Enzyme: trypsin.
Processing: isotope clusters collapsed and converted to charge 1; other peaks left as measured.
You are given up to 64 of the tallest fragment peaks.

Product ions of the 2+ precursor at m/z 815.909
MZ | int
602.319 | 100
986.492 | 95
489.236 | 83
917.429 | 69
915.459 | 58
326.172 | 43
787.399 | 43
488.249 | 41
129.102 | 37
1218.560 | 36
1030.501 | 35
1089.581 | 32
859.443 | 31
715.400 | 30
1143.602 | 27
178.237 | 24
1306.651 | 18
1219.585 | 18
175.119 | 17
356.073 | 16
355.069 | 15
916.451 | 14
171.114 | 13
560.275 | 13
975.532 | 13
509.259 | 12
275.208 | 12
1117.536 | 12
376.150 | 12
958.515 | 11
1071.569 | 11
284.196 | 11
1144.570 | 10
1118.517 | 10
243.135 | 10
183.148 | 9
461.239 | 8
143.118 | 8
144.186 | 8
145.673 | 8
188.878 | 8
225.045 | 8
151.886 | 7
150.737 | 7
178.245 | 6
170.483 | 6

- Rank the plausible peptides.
  AVLETMAGAGLEPTN[Deamidated]R (good, 95%)

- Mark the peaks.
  {"143.118": "a2", "171.114": "b2", "175.119": "y1", "284.196": "b3", "488.249": "y4", "787.399": "y7", "915.459": "y9", "986.492": "y10", "1117.536": "y11"}

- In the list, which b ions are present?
  b2 and b3.